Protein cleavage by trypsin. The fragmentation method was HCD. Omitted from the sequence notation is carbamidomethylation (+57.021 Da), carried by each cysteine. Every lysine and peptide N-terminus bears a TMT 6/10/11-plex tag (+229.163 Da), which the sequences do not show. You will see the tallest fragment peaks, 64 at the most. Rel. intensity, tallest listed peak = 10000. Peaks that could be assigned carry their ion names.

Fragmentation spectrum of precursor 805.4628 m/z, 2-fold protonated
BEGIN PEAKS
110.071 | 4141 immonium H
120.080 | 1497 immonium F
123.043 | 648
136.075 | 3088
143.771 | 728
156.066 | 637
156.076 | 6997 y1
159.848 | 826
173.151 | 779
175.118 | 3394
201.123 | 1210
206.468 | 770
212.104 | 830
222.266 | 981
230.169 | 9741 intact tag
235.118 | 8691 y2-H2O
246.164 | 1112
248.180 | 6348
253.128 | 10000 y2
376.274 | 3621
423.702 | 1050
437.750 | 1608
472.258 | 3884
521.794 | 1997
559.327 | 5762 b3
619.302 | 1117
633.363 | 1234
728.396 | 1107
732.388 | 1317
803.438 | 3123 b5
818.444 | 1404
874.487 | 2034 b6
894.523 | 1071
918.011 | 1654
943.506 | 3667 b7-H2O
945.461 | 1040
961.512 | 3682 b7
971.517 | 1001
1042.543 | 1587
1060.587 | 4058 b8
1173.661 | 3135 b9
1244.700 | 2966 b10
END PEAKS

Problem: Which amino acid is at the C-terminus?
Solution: Histidine, symbol H.

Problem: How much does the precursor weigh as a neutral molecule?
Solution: 1608.911 Da. Working: subtract the proton mass 1.00728 from the m/z, then multiply by 2.

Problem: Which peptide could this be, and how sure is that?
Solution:
* TVEPFASVIALPH (0.99)

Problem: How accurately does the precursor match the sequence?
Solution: We calculate m/z 805.4612, so the error is +2.0 ppm.

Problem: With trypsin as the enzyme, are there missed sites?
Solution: No, none.

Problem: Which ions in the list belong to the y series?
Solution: y1 and y2.

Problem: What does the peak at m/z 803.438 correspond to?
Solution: The ion observed at m/z 803.438 is b5. It represents the first 5 residues (TVEPF), charge 1+.